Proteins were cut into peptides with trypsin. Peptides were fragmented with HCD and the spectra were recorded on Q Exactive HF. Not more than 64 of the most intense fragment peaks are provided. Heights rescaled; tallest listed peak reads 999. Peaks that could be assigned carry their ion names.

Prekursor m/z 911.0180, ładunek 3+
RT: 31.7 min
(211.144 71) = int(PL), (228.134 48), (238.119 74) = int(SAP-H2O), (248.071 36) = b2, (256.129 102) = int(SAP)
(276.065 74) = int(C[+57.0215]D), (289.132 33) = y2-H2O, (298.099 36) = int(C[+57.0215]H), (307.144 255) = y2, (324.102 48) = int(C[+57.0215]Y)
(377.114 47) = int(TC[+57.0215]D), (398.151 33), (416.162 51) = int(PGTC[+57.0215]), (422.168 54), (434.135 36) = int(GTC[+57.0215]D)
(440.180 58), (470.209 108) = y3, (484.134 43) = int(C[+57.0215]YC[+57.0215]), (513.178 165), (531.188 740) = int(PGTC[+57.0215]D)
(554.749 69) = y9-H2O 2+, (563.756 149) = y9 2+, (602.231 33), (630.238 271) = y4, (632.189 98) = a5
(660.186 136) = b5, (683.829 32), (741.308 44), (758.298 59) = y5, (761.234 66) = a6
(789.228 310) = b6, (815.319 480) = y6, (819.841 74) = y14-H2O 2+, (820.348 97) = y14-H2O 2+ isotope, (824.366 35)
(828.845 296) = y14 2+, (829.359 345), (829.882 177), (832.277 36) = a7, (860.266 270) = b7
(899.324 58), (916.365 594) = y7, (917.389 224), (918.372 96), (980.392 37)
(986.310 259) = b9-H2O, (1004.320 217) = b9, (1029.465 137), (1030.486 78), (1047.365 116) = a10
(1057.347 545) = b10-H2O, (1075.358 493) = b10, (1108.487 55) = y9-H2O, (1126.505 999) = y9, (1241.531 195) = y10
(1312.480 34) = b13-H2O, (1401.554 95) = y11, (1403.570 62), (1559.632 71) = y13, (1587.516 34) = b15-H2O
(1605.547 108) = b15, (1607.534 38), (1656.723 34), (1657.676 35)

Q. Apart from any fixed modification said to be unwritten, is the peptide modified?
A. Yes, the peptide bears carbamidomethylation on C2, carbamidomethylation on C4, carbamidomethylation on C14, carbamidomethylation on C21 and carbamidomethylation on C23.

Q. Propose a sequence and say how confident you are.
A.
#1 SC[+57.0215]DC[+57.0215]HEAGSAPGTC[+57.0215]DPLTGQC[+57.0215]YC[+57.0215]K - 99%